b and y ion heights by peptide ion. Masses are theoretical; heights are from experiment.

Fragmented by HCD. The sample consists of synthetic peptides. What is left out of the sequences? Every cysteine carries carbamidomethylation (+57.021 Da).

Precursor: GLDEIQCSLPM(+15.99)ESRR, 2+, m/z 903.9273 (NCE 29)
175.119 31 y1
286.140 15 b3
415.182 31 b4
418.252 31 y3
528.266 15 b5
656.325 8 b6
696.840 31 y11++
761.361 100 y12++
791.383 8 y6
818.875 8 y13++

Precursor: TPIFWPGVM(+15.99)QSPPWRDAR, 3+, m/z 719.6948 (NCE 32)
175.119 16 y1
199.108 28 b2
246.156 89 y2
312.192 33 b3
361.183 2 y3
449.238 4 y7++
459.260 29 b4
556.783 2 y9++
645.340 9 b5
708.346 10 y12++
756.872 100 y13++
800.416 1 y6
849.912 38 y14++
897.469 5 y7
923.446 48 y15++
979.988 17 y16++
1028.515 2 y17++

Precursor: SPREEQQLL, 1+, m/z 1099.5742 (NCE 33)
341.193 21 b3
470.236 25 b4
599.278 100 b5
727.337 57 b6
855.396 47 b7
915.489 49 y7
968.480 59 b8
1012.542 20 y8

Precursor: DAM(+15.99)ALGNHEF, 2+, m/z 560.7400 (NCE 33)
166.086 20 y1
187.071 27 b2
295.129 4 y2
334.107 100 b3
358.672 3 y6++
405.144 38 b4
432.188 36 y3
467.708 8 y8++
503.227 2 y9++
518.228 3 b5
546.231 6 y4
603.252 45 y5
716.336 30 y6
787.373 36 y7
934.409 5 y8

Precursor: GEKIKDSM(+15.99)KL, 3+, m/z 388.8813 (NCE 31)
132.102 74 y1
187.071 74 b2
260.197 50 y2
315.166 30 b3
336.190 36 b6++
369.197 55 y6++
407.232 35 y3
425.739 39 y7++
428.250 65 b4
489.786 74 y8++
494.264 100 y4
517.271 27 b9++
556.345 20 b5
609.291 74 y5
737.386 74 y6
850.470 20 y7

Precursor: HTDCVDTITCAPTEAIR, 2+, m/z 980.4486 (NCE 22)
239.114 100 b2
686.383 50 y6
728.267 100 b6
942.399 50 b8
1018.499 100 y9
1232.630 50 y11

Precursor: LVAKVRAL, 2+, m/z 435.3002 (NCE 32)
213.160 15 b2
284.197 1 b3
293.705 5 y5++
329.224 19 y6++
359.240 4 y3
378.758 19 y7++
458.309 22 y4
586.404 20 y5
657.441 100 y6
756.509 12 y7

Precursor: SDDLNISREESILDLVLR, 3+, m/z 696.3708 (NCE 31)
175.119 12 y1
203.066 32 b2
288.203 9 y2
318.093 87 b3
364.737 2 y6++
387.271 16 y3
431.177 12 b4
500.355 44 y4
515.744 3 b9++
545.220 11 b5
580.265 3 b10++
615.382 79 y5
623.781 7 b11++
658.304 10 b6
671.888 8 y11++
715.404 80 y12++
728.466 78 y6
771.946 50 y13++
794.378 2 b14++
828.968 100 y14++
841.551 14 y7
885.510 32 y15++
901.437 4 b8
928.583 25 y8
943.023 46 y16++
1000.537 6 y17++
1030.480 3 b9
1057.625 3 y9
1159.523 8 b10
1186.668 3 y10
1246.555 16 b11
1359.639 9 b12

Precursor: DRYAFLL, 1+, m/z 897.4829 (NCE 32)
245.186 4 y2
272.135 17 b2
435.199 8 b3
506.236 5 b4
653.304 14 b5
766.388 19 b6
782.456 100 y6

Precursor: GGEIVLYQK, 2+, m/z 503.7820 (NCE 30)
115.050 37 b2
147.113 12 y1
244.093 73 b3
275.171 21 y2
325.697 2 y5++
357.177 21 b4
382.239 2 y6++
438.235 49 y3
456.245 10 b5
475.271 1 y8++
551.319 67 y4
569.329 2 b6
650.387 100 y5
763.471 40 y6
892.514 4 y7

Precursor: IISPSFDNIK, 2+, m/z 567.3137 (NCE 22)
227.175 50 b2
314.207 22 b3
410.714 14 y7++
454.230 49 y8++
510.772 2 y9++
723.367 3 y6
820.420 36 y7
907.452 100 y8
1020.536 4 y9

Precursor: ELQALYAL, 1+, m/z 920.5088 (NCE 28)
203.139 2 y2
243.134 8 b2
366.202 6 y3
371.193 44 b3
442.230 100 b4
555.314 56 b5
678.382 4 y6
718.377 29 b6
789.414 17 b7